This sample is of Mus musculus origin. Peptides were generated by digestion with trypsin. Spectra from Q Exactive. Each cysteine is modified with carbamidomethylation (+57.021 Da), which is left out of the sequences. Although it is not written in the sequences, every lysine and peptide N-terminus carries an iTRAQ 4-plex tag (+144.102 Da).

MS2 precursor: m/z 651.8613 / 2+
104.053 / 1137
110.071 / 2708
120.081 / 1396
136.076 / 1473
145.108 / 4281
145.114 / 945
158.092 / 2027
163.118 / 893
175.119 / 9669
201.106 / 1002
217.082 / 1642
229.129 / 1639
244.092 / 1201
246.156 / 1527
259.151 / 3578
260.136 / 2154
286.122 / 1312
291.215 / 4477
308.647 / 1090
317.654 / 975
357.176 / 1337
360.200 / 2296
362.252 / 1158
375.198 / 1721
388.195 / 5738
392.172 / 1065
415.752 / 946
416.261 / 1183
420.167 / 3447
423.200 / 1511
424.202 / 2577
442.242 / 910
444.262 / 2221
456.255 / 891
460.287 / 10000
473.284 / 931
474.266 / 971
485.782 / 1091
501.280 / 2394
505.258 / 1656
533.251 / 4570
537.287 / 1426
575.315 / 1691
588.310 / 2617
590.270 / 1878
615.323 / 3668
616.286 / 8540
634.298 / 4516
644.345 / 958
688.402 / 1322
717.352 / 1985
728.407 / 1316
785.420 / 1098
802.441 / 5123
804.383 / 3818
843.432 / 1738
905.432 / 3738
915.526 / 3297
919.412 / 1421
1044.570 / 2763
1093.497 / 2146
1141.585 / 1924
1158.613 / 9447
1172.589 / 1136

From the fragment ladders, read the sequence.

The uncharged mass of the precursor at m/z 651.8613 (2+) is 1301.708 Da.

y series, read from the C-terminus, starting from water plus a proton (19.018):
y1 175.119: +156.101 = R
y2 246.156: +71.037 = A
y4 460.287: +214.131 = possibly L/I + T (order not shown)
y5 575.315: +115.028 = D
y6 688.402: +113.087 = L/I
y7 802.441: +114.039 = N
y8 915.526: +113.085 = L/I
y9 1044.570: +129.044 = E
Intact peptide (MH+) less the final y ion: 258.15 = N with the terminal +144.10

Take a proton (1.007) as the start and read the b series from the N-terminus:
b1 259.151: +258.144 = N with the terminal +144.10
b2 388.195: +129.044 = E
b3 501.280: +113.085 = L/I
b4 615.323: +114.043 = N
b5 728.407: +113.084 = L/I
b6 843.432: +115.025 = D

Result: NELNLD<gap 214.131>AR, incomplete where a mass is shown. L stands for leucine or isoleucine, which have the same mass.

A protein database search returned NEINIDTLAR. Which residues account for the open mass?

TL weighs 214.132, for the gap of 214.131.
Calculated mass 1301.706 Da; observed 1301.708 Da.

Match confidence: very high
Identified fragments: {"175.119": "y(1)", "246.156": "y(2)", "460.287": "y(4)", "575.315": "y(5)", "688.402": "y(6)", "802.441": "y(7)", "915.526": "y(8)", "1044.570": "y(9)", "259.151": "b(1)", "388.195": "b(2)", "501.280": "b(3)", "615.323": "b(4)", "728.407": "b(5)", "843.432": "b(6)", "158.092": "y(1)-NH3", "229.129": "y(2)-NH3", "785.420": "y(7)-NH3", "360.200": "a(2)", "473.284": "a(3)", "357.176": "internal EIN", "145.108": "intact tag"}